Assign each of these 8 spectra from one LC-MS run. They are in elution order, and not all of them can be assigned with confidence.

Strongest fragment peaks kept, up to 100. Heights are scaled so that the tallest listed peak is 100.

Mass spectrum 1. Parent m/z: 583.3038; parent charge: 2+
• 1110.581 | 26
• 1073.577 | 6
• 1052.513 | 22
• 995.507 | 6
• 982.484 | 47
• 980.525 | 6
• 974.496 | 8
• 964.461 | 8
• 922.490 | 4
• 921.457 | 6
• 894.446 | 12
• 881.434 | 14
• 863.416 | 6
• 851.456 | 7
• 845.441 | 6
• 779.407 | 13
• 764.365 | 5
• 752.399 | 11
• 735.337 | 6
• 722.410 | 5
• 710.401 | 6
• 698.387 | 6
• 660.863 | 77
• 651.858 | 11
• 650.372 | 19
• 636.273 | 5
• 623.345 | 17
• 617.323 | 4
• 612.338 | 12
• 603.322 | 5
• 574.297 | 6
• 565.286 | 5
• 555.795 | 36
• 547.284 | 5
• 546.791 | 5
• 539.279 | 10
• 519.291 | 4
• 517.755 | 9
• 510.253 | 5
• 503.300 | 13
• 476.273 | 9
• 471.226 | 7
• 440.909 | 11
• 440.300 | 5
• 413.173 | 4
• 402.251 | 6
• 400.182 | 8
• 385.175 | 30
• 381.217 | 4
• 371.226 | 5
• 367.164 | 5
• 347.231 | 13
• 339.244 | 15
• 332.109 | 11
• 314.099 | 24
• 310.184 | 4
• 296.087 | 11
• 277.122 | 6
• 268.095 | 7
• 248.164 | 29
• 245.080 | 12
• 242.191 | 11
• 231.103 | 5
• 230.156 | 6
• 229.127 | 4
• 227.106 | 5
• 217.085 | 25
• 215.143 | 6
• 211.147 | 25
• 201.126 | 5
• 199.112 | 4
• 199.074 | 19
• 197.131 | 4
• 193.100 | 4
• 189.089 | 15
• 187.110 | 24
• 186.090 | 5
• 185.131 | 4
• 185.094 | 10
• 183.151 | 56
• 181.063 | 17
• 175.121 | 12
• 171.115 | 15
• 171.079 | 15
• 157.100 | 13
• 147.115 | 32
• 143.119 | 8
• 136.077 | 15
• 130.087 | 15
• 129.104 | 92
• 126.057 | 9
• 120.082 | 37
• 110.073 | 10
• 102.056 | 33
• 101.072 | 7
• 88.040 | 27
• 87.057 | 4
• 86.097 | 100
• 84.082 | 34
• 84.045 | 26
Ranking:
  IGTDEFTLNR: firm
Precursor error: +13.3 ppm; Matched intensity: 24%; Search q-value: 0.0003; Residues whose order the peaks leave open: D4-E5, L8-N9
Labelled peaks:
| m/z | ion |
|---|---|
| 86.097 | imm L/I |
| 120.082 | imm F |
| 102.056 | imm E |
| 88.040 | imm D |
| 84.045 | imm E-H2O |
| 1052.513 | y9 |
| 650.372 | y5 |
| 171.115 | b2 |
| 503.300 | y4 |
| 175.121 | y1 |
| 894.446 | y7 |
| 517.755 | y9-H2O²⁺ |
| 143.119 | a2 |
| 402.251 | y3 |
| 574.297 | prec-H2O²⁺ |
| 87.057 | imm N |

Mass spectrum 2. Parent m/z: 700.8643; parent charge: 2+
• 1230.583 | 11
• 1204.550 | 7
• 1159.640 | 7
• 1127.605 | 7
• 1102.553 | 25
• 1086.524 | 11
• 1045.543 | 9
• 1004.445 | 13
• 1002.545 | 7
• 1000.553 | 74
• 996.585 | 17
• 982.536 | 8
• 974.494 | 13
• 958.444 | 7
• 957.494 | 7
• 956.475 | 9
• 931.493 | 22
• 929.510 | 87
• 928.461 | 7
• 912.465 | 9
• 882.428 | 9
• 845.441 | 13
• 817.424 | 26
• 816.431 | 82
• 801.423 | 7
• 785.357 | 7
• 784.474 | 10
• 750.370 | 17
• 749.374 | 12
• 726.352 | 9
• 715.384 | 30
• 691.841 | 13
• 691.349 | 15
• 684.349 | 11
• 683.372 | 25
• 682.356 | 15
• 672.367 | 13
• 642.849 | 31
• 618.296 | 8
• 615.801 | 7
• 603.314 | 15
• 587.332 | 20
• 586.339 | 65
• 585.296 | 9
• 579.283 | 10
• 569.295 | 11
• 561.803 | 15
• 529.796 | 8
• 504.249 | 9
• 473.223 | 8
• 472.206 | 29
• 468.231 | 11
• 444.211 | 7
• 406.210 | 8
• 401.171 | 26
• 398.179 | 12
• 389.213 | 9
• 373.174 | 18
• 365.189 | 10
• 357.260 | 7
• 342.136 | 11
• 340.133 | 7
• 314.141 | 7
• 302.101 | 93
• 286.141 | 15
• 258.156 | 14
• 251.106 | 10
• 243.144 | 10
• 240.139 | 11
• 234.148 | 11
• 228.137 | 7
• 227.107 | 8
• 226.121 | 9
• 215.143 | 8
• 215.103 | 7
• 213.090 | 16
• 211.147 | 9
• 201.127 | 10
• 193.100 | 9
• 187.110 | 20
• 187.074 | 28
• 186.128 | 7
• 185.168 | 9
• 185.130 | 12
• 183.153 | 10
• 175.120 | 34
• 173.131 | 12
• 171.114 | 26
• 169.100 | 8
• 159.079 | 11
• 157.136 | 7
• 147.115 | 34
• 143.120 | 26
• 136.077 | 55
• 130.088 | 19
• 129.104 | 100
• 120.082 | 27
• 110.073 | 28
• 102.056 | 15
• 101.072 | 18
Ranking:
  DADVALTEPNSLR: firm
Precursor error: +14.1 ppm; Matched intensity: 35%; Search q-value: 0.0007; Residues whose order the peaks leave open: D1-A2, P9-L12
Labelled peaks:
| m/z | ion |
|---|---|
| 302.101 | b3 |
| 929.510 | y8 |
| 816.431 | y7 |
| 1000.553 | y9 |
| 586.339 | y5 |
| 175.120 | y1 |
| 715.384 | y6 |
| 472.206 | b5 |
| 187.074 | b2 |
| 401.171 | b4 |
| 373.174 | a4 |
| 102.056 | imm E |
| 286.141 | int ADV |
| 159.079 | a2 |
| 585.296 | b6 |
| 982.536 | y9-H2O |
| 444.211 | a5 |

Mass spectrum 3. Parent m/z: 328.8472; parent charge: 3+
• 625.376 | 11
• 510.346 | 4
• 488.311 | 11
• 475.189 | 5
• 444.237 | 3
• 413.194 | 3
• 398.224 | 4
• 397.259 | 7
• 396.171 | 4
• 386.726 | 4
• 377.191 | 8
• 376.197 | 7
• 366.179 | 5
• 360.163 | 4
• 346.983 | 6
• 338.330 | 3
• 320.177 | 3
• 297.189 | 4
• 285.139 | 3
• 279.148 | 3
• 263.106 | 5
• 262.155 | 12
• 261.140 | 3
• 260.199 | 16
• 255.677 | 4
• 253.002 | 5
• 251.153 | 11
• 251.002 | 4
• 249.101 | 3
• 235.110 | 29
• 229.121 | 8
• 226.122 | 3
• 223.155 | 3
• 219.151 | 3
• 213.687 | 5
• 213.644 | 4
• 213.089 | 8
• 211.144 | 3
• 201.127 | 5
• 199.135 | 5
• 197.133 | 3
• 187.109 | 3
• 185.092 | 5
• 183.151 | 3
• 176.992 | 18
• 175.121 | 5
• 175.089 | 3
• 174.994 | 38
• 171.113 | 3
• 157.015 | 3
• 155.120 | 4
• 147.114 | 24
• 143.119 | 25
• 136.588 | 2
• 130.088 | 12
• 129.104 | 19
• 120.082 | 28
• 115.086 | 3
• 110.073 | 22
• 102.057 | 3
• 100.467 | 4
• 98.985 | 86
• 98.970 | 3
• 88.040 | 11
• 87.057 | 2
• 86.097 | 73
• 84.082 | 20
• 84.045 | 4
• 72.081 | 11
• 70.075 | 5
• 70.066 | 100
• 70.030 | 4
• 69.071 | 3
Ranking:
  PDFDLHLK: firm
Precursor error: +12.3 ppm; Matched intensity: 56%; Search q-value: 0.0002; Residues whose order the peaks leave open: none
Labelled peaks:
| m/z | ion |
|---|---|
| 70.066 | imm P |
| 86.097 | imm L/I |
| 235.110 | int DF-CO |
| 120.082 | imm F |
| 147.114 | y1 |
| 110.073 | imm H |
| 84.082 | imm K-NH3 |
| 129.104 | y1-H2O |
| 260.199 | y2 |
| 130.088 | y1-NH3 |
| 625.376 | y5 |
| 251.153 | int LH |
| 88.040 | imm D |
| 213.089 | b2 |
| 229.121 | int DL |
| 397.259 | y3 |
| 475.189 | b4 |
| 185.092 | a2 |
| 199.135 | y3²⁺ |
| 263.106 | int DF |
| 366.179 | int DLH |
| 201.127 | int DL-CO |
| 510.346 | y4 |
| 255.677 | y4²⁺ |
| 360.163 | b3 |
| 386.726 | y6²⁺ |
| 444.237 | y7²⁺ |

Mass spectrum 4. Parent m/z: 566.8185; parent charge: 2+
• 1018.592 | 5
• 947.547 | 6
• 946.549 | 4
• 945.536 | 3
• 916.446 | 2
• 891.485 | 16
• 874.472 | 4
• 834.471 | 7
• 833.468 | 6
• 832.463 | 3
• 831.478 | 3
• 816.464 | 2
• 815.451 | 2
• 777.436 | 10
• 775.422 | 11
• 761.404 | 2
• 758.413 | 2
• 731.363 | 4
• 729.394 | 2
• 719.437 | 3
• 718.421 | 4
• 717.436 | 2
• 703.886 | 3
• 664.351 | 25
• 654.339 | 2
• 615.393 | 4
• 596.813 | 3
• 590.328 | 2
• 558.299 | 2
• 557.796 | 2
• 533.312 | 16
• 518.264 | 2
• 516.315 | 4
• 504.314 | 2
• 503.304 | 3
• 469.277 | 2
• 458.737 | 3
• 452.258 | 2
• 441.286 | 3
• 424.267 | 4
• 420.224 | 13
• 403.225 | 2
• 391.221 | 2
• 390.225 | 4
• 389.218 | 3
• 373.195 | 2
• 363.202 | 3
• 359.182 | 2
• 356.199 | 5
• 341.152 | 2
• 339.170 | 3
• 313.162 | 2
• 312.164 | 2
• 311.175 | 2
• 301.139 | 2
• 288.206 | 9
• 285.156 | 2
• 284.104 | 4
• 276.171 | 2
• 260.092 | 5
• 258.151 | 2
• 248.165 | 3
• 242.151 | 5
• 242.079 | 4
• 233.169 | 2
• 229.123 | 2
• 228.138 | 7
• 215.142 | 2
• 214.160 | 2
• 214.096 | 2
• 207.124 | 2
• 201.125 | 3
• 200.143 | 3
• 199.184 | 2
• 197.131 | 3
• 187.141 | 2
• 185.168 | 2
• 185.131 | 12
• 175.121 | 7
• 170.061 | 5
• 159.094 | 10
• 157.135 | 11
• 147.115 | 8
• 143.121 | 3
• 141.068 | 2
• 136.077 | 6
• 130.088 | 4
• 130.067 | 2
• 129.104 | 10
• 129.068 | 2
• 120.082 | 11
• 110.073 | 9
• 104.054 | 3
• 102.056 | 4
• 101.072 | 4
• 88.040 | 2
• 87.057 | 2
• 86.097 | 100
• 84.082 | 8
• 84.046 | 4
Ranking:
  AGINLMIGSTR: firm
Precursor error: +13.6 ppm; Matched intensity: 46%; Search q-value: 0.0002; Residues whose order the peaks leave open: A1-G2
Labelled peaks:
| m/z | ion |
|---|---|
| 86.097 | imm L/I |
| 664.351 | y6 |
| 533.312 | y5 |
| 891.485 | y8 |
| 420.224 | y4 |
| 777.436 | y7 |
| 228.138 | int IN |
| 175.121 | y1 |
| 356.199 | b4 |
| 242.151 | b3 |
| 101.072 | a2 |
| 104.054 | imm M |
| 200.143 | int IN-CO |
| 339.170 | b4-NH3 |
| 389.218 | y7²⁺ |
| 441.286 | a5 |
| 363.202 | y3 |
| 285.156 | int GIN |
| 558.299 | prec-NH3²⁺ |
| 258.151 | y5-H2O²⁺ |
| 469.277 | b5 |
| 87.057 | imm N |
| 452.258 | b5-NH3 |
| 276.171 | y2 |
| 129.068 | b2 |
| 557.796 | prec-H2O²⁺ |
| 214.160 | a3 |

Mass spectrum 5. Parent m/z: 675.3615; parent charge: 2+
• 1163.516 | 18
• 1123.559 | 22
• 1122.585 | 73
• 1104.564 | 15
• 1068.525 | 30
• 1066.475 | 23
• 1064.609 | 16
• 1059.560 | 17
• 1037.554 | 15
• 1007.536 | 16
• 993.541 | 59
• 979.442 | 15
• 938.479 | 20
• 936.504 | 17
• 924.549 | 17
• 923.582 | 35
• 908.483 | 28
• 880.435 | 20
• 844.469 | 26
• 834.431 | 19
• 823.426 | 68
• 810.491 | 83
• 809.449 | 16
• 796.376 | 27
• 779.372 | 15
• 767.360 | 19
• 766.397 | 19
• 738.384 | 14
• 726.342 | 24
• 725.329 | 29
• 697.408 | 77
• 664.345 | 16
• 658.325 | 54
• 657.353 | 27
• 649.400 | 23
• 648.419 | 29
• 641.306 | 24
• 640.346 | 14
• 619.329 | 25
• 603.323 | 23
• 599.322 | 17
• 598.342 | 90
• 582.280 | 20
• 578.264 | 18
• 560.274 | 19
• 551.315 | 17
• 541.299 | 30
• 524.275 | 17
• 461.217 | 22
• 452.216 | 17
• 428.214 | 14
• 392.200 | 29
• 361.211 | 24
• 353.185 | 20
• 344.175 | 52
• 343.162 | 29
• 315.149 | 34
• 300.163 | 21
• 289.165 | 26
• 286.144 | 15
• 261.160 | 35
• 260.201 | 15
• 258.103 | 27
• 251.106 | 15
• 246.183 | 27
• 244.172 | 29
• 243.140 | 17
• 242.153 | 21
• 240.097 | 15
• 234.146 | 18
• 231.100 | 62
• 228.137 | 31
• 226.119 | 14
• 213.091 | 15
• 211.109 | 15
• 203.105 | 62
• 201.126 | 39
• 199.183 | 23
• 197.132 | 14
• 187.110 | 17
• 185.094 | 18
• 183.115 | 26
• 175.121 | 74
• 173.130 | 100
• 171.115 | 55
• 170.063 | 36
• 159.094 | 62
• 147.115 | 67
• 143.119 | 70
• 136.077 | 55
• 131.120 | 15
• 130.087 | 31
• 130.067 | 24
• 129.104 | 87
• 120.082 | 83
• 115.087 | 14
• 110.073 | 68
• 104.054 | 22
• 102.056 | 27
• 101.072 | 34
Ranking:
  LNDYEQLLDVK: fair
Labelled peaks:
| m/z | ion |
|---|---|
| 129.104 | y1-H2O |
| 1122.585 | y9 |
| 147.115 | y1 |
| 136.077 | imm Y |
| 344.175 | y3-NH3 |
| 101.072 | imm Q |
| 130.087 | y1-NH3 |
| 228.137 | b2 |
| 343.162 | b3 |
| 246.183 | y2 |
| 102.056 | imm E |
| 844.469 | y7 |
| 361.211 | y3 |
| 1007.536 | y8 |
| 1104.564 | y9-H2O |
| 211.109 | b2-NH3 |

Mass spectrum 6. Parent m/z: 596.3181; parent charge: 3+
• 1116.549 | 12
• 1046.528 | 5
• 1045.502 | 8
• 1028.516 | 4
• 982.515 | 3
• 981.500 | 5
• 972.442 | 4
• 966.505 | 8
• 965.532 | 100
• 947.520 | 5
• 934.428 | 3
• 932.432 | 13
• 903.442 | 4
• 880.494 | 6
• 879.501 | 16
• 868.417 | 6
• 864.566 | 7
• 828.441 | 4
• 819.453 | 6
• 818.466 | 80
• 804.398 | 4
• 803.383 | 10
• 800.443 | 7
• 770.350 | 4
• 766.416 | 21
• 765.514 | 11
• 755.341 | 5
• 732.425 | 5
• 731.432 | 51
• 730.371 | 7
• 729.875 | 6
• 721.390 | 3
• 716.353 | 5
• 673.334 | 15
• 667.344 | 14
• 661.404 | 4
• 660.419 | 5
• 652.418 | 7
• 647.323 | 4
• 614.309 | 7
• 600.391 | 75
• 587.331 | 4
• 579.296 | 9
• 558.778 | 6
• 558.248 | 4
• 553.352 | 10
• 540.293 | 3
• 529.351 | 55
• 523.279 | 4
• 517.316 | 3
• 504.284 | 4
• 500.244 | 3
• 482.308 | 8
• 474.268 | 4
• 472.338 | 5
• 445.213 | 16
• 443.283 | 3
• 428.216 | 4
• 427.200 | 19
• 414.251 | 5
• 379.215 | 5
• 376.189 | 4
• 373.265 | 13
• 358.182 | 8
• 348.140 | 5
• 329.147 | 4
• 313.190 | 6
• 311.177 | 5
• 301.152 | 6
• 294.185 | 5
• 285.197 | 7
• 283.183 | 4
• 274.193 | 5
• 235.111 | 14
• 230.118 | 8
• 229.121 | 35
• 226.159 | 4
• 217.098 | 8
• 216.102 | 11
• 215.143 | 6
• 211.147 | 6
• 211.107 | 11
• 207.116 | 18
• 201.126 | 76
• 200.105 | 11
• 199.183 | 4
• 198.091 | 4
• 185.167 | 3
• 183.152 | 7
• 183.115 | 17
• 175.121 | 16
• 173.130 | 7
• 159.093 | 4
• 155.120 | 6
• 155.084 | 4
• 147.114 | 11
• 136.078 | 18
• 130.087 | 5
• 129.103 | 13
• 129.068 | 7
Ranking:
  AGSLLTQALESHAEGFR: good
Precursor error: +17.6 ppm; Matched intensity: 12%; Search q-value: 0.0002; Residues whose order the peaks leave open: A1-G2, T6-Q7, A13-E14, G15-F16
Labelled peaks:
| m/z | ion |
|---|---|
| 175.121 | y1 |
| 673.334 | y12²⁺ |
| 932.432 | y8 |
| 1116.549 | y10 |
| 216.102 | b3 |
| 803.383 | y7 |
| 579.296 | y5 |
| 1045.502 | y9 |
| 129.068 | b2 |
| 730.371 | y13²⁺ isotope |
| 729.875 | y13²⁺ |
| 558.778 | y10²⁺ |
| 716.353 | y6 |
| 379.215 | y3 |
| 311.177 | b4-H2O |
| 198.091 | b3-H2O |

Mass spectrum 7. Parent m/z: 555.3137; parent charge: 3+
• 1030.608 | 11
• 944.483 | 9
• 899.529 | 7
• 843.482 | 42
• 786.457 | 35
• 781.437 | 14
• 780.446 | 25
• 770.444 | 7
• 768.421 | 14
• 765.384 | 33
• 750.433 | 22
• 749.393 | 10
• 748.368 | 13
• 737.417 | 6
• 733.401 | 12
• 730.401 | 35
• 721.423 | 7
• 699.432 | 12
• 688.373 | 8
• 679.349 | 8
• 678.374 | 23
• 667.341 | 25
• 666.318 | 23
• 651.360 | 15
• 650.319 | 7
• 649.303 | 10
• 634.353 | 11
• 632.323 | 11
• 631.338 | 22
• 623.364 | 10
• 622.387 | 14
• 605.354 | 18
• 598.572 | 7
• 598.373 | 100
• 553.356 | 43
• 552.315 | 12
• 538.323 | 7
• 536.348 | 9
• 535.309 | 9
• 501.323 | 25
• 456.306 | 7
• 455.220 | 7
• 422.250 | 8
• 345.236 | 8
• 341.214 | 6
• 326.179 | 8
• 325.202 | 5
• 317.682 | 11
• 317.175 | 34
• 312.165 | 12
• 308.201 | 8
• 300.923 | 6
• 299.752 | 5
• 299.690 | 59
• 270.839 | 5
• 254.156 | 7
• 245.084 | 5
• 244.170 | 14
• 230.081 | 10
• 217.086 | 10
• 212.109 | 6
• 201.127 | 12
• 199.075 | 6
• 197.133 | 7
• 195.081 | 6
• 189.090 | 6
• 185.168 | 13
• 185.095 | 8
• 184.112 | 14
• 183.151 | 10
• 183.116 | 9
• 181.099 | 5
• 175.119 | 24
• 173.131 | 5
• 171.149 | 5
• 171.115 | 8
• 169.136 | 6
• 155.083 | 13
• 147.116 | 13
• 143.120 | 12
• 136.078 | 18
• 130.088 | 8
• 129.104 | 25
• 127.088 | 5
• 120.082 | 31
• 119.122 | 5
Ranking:
  NPPIDEVISTPGVVAR: good
Precursor error: +15.1 ppm; Matched intensity: 33%; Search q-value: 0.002; Residues whose order the peaks leave open: N1-P2, D5-E6, G12-A15
Labelled peaks:
| m/z | ion |
|---|---|
| 598.373 | y6 |
| 299.690 | y6²⁺ |
| 786.457 | y8 |
| 765.384 | b7 |
| 501.323 | y5 |
| 175.119 | y1 |
| 666.318 | b6 |
| 678.374 | y13²⁺ |
| 184.112 | a2 |
| 748.368 | b7-NH3 |
| 699.432 | y7 |
| 308.201 | int PPI |
| 422.250 | b4 |
| 899.529 | y9 |
| 455.220 | int PIDE |
| 341.214 | y7-H2O²⁺ |
| 212.109 | b2 |
| 195.081 | b2-NH3 |

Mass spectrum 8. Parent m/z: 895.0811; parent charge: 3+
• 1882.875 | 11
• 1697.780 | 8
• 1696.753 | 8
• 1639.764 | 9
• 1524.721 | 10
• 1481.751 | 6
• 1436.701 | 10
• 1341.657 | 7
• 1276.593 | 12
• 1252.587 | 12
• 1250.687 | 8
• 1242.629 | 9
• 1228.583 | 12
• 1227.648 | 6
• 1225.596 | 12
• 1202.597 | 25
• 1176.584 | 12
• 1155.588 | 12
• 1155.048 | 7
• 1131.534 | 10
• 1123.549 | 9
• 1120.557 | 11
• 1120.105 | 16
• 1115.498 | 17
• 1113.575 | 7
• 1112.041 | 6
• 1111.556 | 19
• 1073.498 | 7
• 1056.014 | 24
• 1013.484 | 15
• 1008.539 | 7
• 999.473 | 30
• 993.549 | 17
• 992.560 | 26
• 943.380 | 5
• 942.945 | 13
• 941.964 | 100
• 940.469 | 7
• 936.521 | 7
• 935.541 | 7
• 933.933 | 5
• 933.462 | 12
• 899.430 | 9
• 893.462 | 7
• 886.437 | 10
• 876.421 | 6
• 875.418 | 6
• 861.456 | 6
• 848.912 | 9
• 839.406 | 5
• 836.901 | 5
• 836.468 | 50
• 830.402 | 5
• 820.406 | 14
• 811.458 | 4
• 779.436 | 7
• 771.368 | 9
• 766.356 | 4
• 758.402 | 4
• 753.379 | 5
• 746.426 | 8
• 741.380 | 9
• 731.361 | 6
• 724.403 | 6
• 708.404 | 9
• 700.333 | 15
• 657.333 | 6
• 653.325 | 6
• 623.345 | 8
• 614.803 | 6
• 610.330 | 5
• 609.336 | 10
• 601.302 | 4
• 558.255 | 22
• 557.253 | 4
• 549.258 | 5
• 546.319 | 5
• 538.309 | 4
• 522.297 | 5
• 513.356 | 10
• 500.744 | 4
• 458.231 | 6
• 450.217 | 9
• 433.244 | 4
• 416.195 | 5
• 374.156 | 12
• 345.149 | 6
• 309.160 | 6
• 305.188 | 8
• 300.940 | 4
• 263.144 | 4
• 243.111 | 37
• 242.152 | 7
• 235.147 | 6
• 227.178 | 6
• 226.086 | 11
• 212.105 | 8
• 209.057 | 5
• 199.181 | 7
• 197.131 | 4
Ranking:
  NQMYFDWGPGEMLVC(cam)ETSFNKK via the M+2 peak: good
Matched intensity: 26%; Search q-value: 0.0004; Residues whose order the peaks leave open: N1-Q2, Y4-F5, P9-V14, C15-E16, S18-K22
Labelled peaks:
| m/z | ion |
|---|---|
| 941.964 | y16²⁺ |
| 243.111 | b2 |
| 999.473 | y17²⁺ |
| 1013.484 | y8 |
| 820.406 | y14²⁺ |
| 374.156 | b3 |
| 1882.875 | y16 |
| 226.086 | b2-NH3 |
| 1524.721 | y13-H2O |
| 848.912 | y15²⁺ |
| 1639.764 | y14 |
| 623.345 | y5 |
| 724.403 | y6 |

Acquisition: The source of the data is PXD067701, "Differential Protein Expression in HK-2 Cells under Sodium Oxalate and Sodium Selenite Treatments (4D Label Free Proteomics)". Organism(s): Homo sapiens. The sample: strain: HK-2; material: cells. The protease used was trypsin. MS2 spectra: HCD, acquired on Q Exactive.